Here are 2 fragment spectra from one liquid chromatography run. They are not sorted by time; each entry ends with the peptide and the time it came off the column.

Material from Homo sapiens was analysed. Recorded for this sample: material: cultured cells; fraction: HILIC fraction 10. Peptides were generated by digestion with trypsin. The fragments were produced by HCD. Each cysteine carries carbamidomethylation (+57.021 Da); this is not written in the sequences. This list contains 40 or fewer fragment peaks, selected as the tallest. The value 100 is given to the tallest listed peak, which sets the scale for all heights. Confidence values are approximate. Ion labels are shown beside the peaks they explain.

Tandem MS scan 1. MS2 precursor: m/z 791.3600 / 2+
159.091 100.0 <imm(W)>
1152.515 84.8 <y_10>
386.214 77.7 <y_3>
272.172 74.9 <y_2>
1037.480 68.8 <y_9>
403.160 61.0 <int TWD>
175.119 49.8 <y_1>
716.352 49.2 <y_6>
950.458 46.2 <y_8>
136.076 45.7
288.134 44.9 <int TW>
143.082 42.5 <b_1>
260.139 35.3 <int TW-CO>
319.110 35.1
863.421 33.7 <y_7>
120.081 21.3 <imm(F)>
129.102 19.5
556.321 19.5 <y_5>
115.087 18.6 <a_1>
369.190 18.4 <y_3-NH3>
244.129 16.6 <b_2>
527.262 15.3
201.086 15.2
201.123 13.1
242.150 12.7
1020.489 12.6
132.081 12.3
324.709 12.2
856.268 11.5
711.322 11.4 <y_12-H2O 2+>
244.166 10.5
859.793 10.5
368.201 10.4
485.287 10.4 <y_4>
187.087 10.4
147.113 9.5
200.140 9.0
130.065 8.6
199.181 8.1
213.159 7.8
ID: (carb)-VTWDSSFCAVNPR
ID confidence: 0.99
RT (min): 90.4

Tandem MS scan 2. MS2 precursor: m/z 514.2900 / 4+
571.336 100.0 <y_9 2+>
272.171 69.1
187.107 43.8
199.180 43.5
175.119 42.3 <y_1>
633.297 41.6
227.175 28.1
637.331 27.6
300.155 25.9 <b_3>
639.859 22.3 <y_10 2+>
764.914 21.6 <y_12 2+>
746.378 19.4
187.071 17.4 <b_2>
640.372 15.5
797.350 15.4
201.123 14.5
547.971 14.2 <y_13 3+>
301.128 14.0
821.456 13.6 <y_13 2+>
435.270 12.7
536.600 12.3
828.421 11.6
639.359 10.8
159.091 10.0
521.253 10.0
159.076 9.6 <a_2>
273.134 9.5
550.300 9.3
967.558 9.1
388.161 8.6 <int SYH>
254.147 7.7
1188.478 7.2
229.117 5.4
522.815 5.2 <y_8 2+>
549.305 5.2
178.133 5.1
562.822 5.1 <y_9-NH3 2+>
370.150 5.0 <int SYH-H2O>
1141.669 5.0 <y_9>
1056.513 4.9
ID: ADLILSYHPPIFRPMKR
ID confidence: 0.99
RT (min): 81.5